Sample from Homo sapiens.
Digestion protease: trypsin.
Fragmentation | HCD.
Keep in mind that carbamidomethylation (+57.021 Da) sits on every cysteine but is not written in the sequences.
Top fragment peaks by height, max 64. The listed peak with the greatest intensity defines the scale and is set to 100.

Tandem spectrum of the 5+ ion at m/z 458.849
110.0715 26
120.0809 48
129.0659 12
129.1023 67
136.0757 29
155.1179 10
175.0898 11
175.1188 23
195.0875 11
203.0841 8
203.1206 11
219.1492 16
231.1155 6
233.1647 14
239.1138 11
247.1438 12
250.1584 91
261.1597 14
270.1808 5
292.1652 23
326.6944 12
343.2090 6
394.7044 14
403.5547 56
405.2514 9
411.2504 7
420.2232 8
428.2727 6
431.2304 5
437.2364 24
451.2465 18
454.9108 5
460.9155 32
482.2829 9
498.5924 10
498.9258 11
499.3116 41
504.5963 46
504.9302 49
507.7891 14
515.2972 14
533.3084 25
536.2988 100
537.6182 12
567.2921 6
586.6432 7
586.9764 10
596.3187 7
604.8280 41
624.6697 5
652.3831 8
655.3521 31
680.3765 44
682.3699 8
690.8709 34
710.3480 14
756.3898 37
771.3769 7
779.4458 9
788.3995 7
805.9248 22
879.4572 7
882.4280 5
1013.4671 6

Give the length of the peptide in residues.
Number of residues: 21.

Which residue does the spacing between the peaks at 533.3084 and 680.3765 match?
The gap comes to 147.0681. The residue that fits is phenylalanine (F), residue mass 147.0684.

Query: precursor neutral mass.
2289.209 Da, i.e. (m/z − 1.00728) × 5.

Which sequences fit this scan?
* GAYKIFVMATHGLLSSDAPRR, probability 99%

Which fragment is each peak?
110.0715: imm H | 120.0809: imm F | 129.0659: b2 | 136.0757: imm Y | 175.0898: internal-MA-CO | 175.1188: y1 | 195.0875: internal-HG | 203.0841: internal-MA | 203.1206: internal-VM-CO | 219.1492: internal-FV-CO | 231.1155: internal-VM | 233.1647: internal-IF-CO | 239.1138: internal-TH | 247.1438: internal-FV | 250.1584: y4²⁺ | 261.1597: internal-IF | 292.1652: internal-YK | 394.7044: y7²⁺ | 403.5547: y11³⁺ | 405.2514: internal-YKI | 411.2504: y3-NH3 | 420.2232: b4 | 428.2727: y3 | 437.2364: y12³⁺ | 451.2465: y8²⁺ | 460.9155: y13³⁺ | 482.2829: y4-NH3 | 499.3116: y4 | 504.5963: y14³⁺ | 504.9302: y14³⁺ M+1 | 507.7891: y9²⁺ | 515.2972: b5-H2O | 533.3084: b5 | 536.2988: y10²⁺ | 537.6182: y15³⁺ | 586.6432: y16³⁺ | 586.9764: y16³⁺ M+1 | 604.8280: y11²⁺ | 652.3831: a6 | 655.3521: y12²⁺ | 680.3765: b6 | 690.8709: y13²⁺ | 756.3898: y14²⁺ | 771.3769: y7-NH3 | 779.4458: b7 | 788.3995: y7 | 805.9248: y15²⁺ | 879.4572: y16²⁺

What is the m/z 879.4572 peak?
m/z 879.4572 is labelled y16²⁺, which refers to the last 16 residues (FVMATHGLLSSDAPRR), charge 2+.

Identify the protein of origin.
Phosphoribosyl pyrophosphate synthase-associated protein 2 (PRPSAP2, O60256), residues 289 to 309.

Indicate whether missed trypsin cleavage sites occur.
2 in total, after K4 and R20.